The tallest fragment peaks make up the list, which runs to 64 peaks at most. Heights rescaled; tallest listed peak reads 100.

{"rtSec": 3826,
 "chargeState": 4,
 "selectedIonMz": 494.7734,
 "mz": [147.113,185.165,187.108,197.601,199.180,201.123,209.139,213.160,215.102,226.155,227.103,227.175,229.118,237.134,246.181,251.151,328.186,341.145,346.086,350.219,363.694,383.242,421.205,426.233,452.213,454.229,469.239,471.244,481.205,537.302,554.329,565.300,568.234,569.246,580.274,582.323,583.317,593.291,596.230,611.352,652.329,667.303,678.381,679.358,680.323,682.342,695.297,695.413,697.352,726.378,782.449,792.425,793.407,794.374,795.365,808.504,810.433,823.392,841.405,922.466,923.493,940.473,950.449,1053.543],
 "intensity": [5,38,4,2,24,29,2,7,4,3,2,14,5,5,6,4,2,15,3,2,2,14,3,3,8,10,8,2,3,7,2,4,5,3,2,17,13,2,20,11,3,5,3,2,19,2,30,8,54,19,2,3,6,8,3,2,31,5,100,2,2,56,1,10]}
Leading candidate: DIKPENILLVDDDLHVK 99%
Elemental formula: C88H146N22O29 | Calculated mass: 1975.0626 Da | Precursor mass error: +1.0 ppm | Backbone bonds with an ion: 10 of 16 | Protein: Uncharacterized protein (SMACR_00634, A0A8S8ZTG5) | Position in protein: 414-430
Annotated peaks: 147.113 [y1]; 246.181 [y2]; 383.242 [y3]; 611.352 [y5]; 726.378 [y6]; 363.694 [y6++]; 841.405 [y7]; 421.205 [y7++]; 940.473 [y8]; 229.118 [b2]; 697.352 [b6]; 810.433 [b7]; 823.392 [y7-H2O]; 922.466 [y8-H2O]; 565.300 [b5-H2O]; 680.323 [b6-NH3]; 792.425 [b7-H2O]; 793.407 [b7-NH3]; 201.123 [a2]; 185.165 [internal LV-CO]; 187.108 [internal VD-CO]; 199.180 [internal IL-CO]; 209.139 [internal HV-CO]; 213.160 [internal LV]; 215.102 [internal VD]; 226.155 [internal KP]; 227.103 [internal PE]; 227.175 [internal IL]; 237.134 [internal HV]; 251.151 [internal LH]; 328.186 [internal LVD]; 341.145 [internal PEN]; 346.086 [internal DDD]; 350.219 [internal LHV]; 454.229 [internal PENI]; 469.239 [internal KPEN]; 481.205 [internal DDLH]

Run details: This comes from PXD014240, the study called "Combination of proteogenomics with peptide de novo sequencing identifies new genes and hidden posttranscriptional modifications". The specimen is from Sordaria macrospora. Proteolysis was carried out with trypsin.